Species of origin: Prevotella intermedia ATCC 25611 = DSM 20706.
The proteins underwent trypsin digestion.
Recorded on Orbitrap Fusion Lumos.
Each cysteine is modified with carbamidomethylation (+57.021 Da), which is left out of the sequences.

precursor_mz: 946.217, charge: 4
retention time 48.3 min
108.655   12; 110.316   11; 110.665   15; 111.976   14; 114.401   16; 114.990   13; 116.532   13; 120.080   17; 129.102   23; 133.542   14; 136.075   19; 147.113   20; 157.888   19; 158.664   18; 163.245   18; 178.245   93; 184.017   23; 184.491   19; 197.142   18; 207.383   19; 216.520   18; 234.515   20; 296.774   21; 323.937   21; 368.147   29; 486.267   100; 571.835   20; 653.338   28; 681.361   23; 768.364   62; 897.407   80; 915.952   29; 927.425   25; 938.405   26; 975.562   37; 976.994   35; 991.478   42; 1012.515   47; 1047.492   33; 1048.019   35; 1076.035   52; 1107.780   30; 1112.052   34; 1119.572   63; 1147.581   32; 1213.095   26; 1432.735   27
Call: EGNRPVDEKGLYMAAGAAFDSGIEAIKYDNLPNQK
Assignment confidence: good, 90%
Modifications: none | Observed mass: 3780.839 Da
Peak identities:
147.11	y1
486.27	y4
991.48	y8
1119.57	y9
1432.74	y12
1076.04	y20²⁺
653.34	b6
768.36	b7
897.41	b8
915.95	b18²⁺
129.10	y1-H2O
120.08	immonium F
136.08	immonium Y